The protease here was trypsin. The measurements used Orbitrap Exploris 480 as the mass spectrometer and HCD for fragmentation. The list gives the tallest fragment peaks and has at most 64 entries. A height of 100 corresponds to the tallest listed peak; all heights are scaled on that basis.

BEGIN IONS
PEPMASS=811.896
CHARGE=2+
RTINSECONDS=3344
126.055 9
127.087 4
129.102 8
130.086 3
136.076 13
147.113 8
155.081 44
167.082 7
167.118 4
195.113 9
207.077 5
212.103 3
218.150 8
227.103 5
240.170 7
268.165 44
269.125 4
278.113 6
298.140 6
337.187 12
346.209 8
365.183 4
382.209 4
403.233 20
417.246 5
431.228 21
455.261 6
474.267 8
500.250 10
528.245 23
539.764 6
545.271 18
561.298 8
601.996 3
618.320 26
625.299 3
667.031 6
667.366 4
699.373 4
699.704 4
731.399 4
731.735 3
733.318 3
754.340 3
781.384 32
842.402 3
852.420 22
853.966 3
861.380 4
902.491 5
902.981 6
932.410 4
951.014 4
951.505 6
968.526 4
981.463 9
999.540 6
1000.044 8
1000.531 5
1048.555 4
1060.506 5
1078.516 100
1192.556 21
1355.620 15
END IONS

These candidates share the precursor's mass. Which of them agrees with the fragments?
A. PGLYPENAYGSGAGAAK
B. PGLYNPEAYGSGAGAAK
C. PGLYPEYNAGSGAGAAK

Selected: B, PGLYNPEAYGSGAGAAK. Match counts for b and y ions: 15 for A, 19 for B and 12 for C.

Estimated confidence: almost certain, 99%
Annotated peaks: 127.087 a2 | 129.102 y1-H2O | 130.086 y1-NH3 | 136.076 immonium Y | 147.113 y1 | 155.081 b2 | 212.103 int(NP) | 218.150 y2 | 227.103 int(PE) | 240.170 a3 | 268.165 b3 | 278.113 int(YN) | 298.140 int(PEA) | 346.209 y4 | 403.233 a4 | 417.246 y5 | 431.228 b4 | 474.267 y6 | 528.245 b5-NH3 | 539.764 y12++ | 545.271 b5 | 561.298 y7 | 618.320 y8 | 625.299 b6-NH3 | 754.340 b7-NH3 | 781.384 y9 | 842.402 b8 | 852.420 y10 | 981.463 y11 | 1060.506 y12-H2O | 1078.516 y12 | 1192.556 y13 | 1355.620 y14